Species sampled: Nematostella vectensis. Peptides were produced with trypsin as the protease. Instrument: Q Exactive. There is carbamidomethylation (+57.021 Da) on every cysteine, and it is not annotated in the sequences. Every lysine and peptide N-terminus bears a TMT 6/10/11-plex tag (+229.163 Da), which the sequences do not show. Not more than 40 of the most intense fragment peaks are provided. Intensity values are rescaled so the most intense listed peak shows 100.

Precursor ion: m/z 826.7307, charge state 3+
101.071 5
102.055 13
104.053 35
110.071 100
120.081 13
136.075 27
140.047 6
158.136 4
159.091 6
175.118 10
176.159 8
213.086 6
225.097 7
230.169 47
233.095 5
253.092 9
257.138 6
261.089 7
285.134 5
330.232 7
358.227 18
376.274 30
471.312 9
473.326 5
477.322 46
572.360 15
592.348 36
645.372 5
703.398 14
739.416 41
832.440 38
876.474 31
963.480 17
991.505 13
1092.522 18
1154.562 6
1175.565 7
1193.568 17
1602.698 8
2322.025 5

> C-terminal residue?
Lysine, symbol K.

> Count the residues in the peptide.
A total of 16 residues.

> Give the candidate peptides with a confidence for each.
QLTMEMETMYDHFDTK (almost certain)

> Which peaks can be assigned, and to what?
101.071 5 imm. Q
102.055 13 imm. E
104.053 35 imm. M
110.071 100 imm. H
120.081 13 imm. F
136.075 27 imm. Y
140.047 6 unassigned
158.136 4 unassigned
159.091 6 unassigned
175.118 10 unassigned
176.159 8 unassigned
213.086 6 unassigned
225.097 7 int DH-CO
230.169 47 intact tag
233.095 5 int TM
253.092 9 int DH
257.138 6 int HF-CO
261.089 7 int ME
285.134 5 int HF
330.232 7 a1
358.227 18 b1
376.274 30 y1
471.312 9 b2
473.326 5 unassigned
477.322 46 y2
572.360 15 b3
592.348 36 y3
645.372 5 unassigned
703.398 14 b4
739.416 41 y4
832.440 38 b5
876.474 31 y5
963.480 17 b6
991.505 13 y6
1092.522 18 b7
1154.562 6 y7
1175.565 7 b8-H2O
1193.568 17 b8
1602.698 8 b11
2322.025 5 unassigned

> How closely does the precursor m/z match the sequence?
The calculated m/z comes out at 826.7300, for an error of +0.8 ppm.

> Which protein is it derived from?
Uncharacterized protein (NEMVEDRAFT_v1g245085, A7SGB2), residues 1138 to 1153.

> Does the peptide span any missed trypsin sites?
There are none.

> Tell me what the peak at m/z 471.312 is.
m/z 471.312 represents b2, namely the first 2 residues (QL), charge 1+.